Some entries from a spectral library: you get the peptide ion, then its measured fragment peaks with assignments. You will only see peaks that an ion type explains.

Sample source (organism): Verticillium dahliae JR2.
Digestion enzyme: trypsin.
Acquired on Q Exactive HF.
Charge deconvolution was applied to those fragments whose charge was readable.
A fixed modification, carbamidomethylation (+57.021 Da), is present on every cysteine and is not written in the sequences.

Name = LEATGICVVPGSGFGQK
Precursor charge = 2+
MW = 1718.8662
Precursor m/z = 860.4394
       m/z       相対強度         帰属
================================
   129.102         18     y1-H2O
   173.092         19    int(AT)
   212.102         28 int(ATG-H2O)
   215.139         64         a2
   230.113         21   int(ATG)
   243.134        141         b2
   260.107         35    int(CV)
   272.160         24   int(TGI)
   314.171         67         b3
   331.143         24   int(GIC)
   332.192         34         y3
   343.196         23  int(ATGI)
   359.176         24   int(CVV)
   415.219         19         b4
   444.244         30         a5
   454.230         44     b5-H2O
   472.241         67         b5
   479.260         23         y4
   536.282         40         y5
   557.333         41         a6
   567.313         30     b6-H2O
   585.326         25         b6
   623.315         34         y6
   680.336         40         y7
   759.374         81     y8-H2O
   777.389        999         y8
   876.457        219         y9
   975.526         81        y10
  1118.533         19    y11-NH3
  1135.556        272        y11
  1248.635         39        y12
  1305.658         81        y13
Estimated probability: 0.99

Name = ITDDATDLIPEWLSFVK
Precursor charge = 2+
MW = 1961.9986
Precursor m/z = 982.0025
       m/z       相対強度         帰属
================================
   187.144         50         a2
   215.139         75         b2
   227.102         31    int(PE)
   302.098         31   int(DDA)
   312.154         31     b3-H2O
   330.166         43         b3
   332.109         99   int(TDD)
   393.249         37         y3
   401.203         35  int(ATDL)
   403.146        123  int(TDDA)
   413.181         88   int(PEW)
   445.193         63         b4
   480.282        129         y4
   488.235         38         a5
   516.231         82         b5
   526.268         69  int(IPEW)
   593.369         61         y5
   599.268         27     b6-H2O
   613.295         26 int(PEWLS)
   714.292         85     b7-H2O
   732.301        128         b7
   760.365         51 int(PEWLSF)
   779.445         83         y6
   827.375         69     b8-H2O
   845.390         82         b8
  1005.541        999         y8
  1118.628        217         y9
  1231.709         93        y10
  1346.738        116        y11
  1447.785        147        y12
Estimated probability: 0.99

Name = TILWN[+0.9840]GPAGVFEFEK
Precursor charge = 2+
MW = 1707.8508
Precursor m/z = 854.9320
       m/z       相対強度         帰属
================================
   120.081         51 F immonium
   129.102         49     y1-H2O
   130.086         33     y1-NH3
   147.113         61         y1
   159.092        391 W immonium
   187.144        919         a2
   197.128         30     b2-H2O
   215.139        999         b2
   258.144         45     y2-H2O
   272.176        238 int(LW-CO)
   276.155         51         y2
   277.118         55    int(FE)
   300.171        188    int(LW)
   325.188         35  int(PAGV)
   328.223        348         b3
   423.225        102         y3
   514.300         78         b4
   552.264        119         y4
   601.299         36 int(PAGVFE)
   699.336        367         y5
   798.404         75         y6
   926.463         57         y8
  1023.515        452         y9
  1080.536        489        y10
  1177.549        114    y11-H2O
  1195.563        958        y11
  1364.628         36    y12-NH3
  1381.641        432        y12
  1494.717         90        y13
Estimated probability: 0.99